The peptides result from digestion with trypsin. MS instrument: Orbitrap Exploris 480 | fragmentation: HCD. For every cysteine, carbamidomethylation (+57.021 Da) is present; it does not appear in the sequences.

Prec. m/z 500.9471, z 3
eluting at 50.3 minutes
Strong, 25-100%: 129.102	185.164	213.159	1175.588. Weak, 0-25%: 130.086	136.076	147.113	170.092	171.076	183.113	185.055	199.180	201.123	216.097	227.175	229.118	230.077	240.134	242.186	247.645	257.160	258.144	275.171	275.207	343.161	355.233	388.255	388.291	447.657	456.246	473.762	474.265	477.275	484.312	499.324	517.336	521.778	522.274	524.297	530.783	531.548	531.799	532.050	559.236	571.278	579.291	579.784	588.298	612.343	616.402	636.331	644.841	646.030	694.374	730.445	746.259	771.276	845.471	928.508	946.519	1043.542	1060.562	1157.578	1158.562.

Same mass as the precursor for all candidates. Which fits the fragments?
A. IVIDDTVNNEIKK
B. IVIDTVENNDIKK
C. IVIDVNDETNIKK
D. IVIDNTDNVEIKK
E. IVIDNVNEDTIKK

D = IVIDNTDNVEIKK.

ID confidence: near certain
Fragment ions:
129.102	y1-H2O
130.086	y1-NH3
147.113	y1
185.164	a2
201.123	int(ID-CO)
213.159	b2
216.097	int(NT)
229.118	int(ID)
230.077	int(DN)
242.186	int(IK)
275.207	y2
343.161	int(IDN)
388.291	y3
456.246	int(NVEI)
473.762	y8 2+
474.265	y8 2+ M+1
499.324	y4-H2O
517.336	y4
521.778	y9-H2O 2+
522.274	y9-NH3 2+
530.783	y9 2+
579.291	y10-H2O 2+
579.784	y10-NH3 2+
588.298	y10 2+
616.402	y5
636.331	y11-NH3 2+
644.841	y11 2+
694.374	y12 2+
730.445	y6
845.471	y7
928.508	y8-H2O
946.519	y8
1043.542	y9-NH3
1060.562	y9
1157.578	y10-H2O
1158.562	y10-NH3
1175.588	y10